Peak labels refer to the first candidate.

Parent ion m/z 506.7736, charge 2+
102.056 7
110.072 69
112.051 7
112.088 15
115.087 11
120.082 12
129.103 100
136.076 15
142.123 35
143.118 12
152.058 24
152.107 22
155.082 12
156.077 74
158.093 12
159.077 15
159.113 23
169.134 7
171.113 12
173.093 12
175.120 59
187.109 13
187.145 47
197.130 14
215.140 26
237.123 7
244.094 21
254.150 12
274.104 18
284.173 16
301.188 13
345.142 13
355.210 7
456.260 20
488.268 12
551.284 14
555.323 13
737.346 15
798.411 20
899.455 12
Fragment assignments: 110.072 imm. H; 156.077 y1; 187.145 a2; 197.130 b2-H2O; 215.140 b2; 244.094 internal-GDA; 254.150 b3-H2O; 274.104 internal-TGD; 284.173 y2; 301.188 internal-TAK; 345.142 internal-TGDA; 355.210 y3; 456.260 y4; 555.323 y5; 798.411 y8; 899.455 y9
Candidates, best first:
- LTGDAVTAKH	almost certain
Molecular formula: C43H73N13O15 | Monoisotopic mass: 1011.5349 Da | Precursor mass error: -2.2 ppm | Matched intensity: 46% | Protein: Mitochondrial DNA replication protein YHM2 (NCU01689, V5INK3) | Residues: 307-316 | Species: Neurospora crassa | Observed mass: 1011.533 Da

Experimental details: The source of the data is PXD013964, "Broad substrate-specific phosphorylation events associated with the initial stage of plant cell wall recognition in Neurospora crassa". The sample was prepared from Neurospora crassa. Sample details: strain: FGSC 2489; genotype: wild type; medium: Vogel's salts, pre-grown on 2% sucrose; treatment: cellobiose; dose: 0.5%; time: 2 minute. Proteins were subjected to digestion with trypsin. MS used: Q Exactive.